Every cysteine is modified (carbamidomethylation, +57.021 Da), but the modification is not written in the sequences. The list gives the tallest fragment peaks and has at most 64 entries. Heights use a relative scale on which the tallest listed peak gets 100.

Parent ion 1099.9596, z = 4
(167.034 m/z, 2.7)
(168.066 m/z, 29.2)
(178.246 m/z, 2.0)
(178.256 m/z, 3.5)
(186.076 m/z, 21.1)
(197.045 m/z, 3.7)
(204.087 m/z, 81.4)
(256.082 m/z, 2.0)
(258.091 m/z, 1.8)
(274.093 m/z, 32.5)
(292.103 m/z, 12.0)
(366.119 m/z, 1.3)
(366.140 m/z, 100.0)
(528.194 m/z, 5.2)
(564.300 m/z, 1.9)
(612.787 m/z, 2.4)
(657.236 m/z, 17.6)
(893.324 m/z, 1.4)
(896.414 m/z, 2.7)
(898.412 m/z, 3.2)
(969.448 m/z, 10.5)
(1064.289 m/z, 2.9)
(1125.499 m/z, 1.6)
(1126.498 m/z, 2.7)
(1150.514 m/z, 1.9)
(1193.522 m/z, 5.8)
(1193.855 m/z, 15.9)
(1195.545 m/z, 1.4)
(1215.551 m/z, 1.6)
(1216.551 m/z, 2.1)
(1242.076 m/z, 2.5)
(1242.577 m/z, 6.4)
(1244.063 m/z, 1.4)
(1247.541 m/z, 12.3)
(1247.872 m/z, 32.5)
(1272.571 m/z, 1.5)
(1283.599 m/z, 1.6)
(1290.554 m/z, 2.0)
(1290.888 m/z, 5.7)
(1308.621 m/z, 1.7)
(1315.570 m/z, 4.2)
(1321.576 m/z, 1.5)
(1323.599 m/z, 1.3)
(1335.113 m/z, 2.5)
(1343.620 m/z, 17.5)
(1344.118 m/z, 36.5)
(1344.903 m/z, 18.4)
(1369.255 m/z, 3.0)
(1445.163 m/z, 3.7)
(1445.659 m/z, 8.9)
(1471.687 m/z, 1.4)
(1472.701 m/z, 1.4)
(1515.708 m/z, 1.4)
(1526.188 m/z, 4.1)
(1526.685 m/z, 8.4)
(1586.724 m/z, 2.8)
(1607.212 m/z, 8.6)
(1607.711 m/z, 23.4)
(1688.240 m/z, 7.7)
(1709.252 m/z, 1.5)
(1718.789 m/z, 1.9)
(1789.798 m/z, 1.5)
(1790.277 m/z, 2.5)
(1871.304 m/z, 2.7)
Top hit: KEHETCLAPELYNGN(HexNAc4Hex5NeuAc1)YSTTQK, very likely, 90%
Mods: an N-glycan of composition HexNAc4Hex5NeuAc1 on N15; Chemical formula: C179H282N34O91S; Theoretical neutral mass: 4395.8205 Da; Precursor mass error: -2.5 ppm; Intensity explained: 74%; Backbone bonds with an ion: 6 of 20; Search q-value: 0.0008; Source protein: Coagulation factor XIII B chain (F13B, P05160); Residues: 148-168; Taxon: Homo sapiens; Order not shown by the fragments: K1-L7, P9-E10, N13-Y16, S17-K21
Fragment matches:
(167.034 m/z, 2.7) <unassigned>
(168.066 m/z, 29.2) <ox HexNAc-2H2O>
(178.246 m/z, 2.0) <unassigned>
(178.256 m/z, 3.5) <unassigned>
(186.076 m/z, 21.1) <ox HexNAc-H2O>
(197.045 m/z, 3.7) <unassigned>
(204.087 m/z, 81.4) <ox HexNAc>
(256.082 m/z, 2.0) <unassigned>
(258.091 m/z, 1.8) <unassigned>
(274.093 m/z, 32.5) <ox NeuAc-H2O>
(292.103 m/z, 12.0) <ox NeuAc>
(366.119 m/z, 1.3) <unassigned>
(366.140 m/z, 100.0) <ox HexHexNAc>
(528.194 m/z, 5.2) <ox Hex2HexNAc>
(564.300 m/z, 1.9) <y5>
(612.787 m/z, 2.4) <unassigned>
(657.236 m/z, 17.6) <ox HexHexNAcNeuAc>
(893.324 m/z, 1.4) <unassigned>
(896.414 m/z, 2.7) <unassigned>
(898.412 m/z, 3.2) <b7>
(969.448 m/z, 10.5) <b8>
(1064.289 m/z, 2.9) <unassigned>
(1125.499 m/z, 1.6) <unassigned>
(1126.498 m/z, 2.7) <unassigned>
(1150.514 m/z, 1.9) <unassigned>
(1193.522 m/z, 5.8) <unassigned>
(1193.855 m/z, 15.9) <unassigned>
(1195.545 m/z, 1.4) <b10>
(1215.551 m/z, 1.6) <unassigned>
(1216.551 m/z, 2.1) <unassigned>
(1242.076 m/z, 2.5) <Y0++>
(1242.577 m/z, 6.4) <Y0++ isotope>
(1244.063 m/z, 1.4) <unassigned>
(1247.541 m/z, 12.3) <unassigned>
(1247.872 m/z, 32.5) <unassigned>
(1272.571 m/z, 1.5) <unassigned>
(1283.599 m/z, 1.6) <unassigned>
(1290.554 m/z, 2.0) <unassigned>
(1290.888 m/z, 5.7) <unassigned>
(1308.621 m/z, 1.7) <b11>
(1315.570 m/z, 4.2) <unassigned>
(1321.576 m/z, 1.5) <unassigned>
(1323.599 m/z, 1.3) <unassigned>
(1335.113 m/z, 2.5) <unassigned>
(1343.620 m/z, 17.5) <Y1++>
(1344.118 m/z, 36.5) <Y1++ isotope>
(1344.903 m/z, 18.4) <unassigned>
(1369.255 m/z, 3.0) <unassigned>
(1445.163 m/z, 3.7) <Y2++>
(1445.659 m/z, 8.9) <Y2++ isotope>
(1471.687 m/z, 1.4) <b12>
(1472.701 m/z, 1.4) <b12 isotope>
(1515.708 m/z, 1.4) <unassigned>
(1526.188 m/z, 4.1) <Y3++>
(1526.685 m/z, 8.4) <Y3++ isotope>
(1586.724 m/z, 2.8) <unassigned>
(1607.212 m/z, 8.6) <Y4++>
(1607.711 m/z, 23.4) <Y4++ isotope>
(1688.240 m/z, 7.7) <Y5++>
(1709.252 m/z, 1.5) <unassigned>
(1718.789 m/z, 1.9) <unassigned>
(1789.798 m/z, 1.5) <unassigned>
(1790.277 m/z, 2.5) <unassigned>
(1871.304 m/z, 2.7) <unassigned>

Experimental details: Sample from Homo sapiens. Enzyme used for proteolysis: trypsin. Instrument: Orbitrap Fusion Lumos (fragmentation by HCD).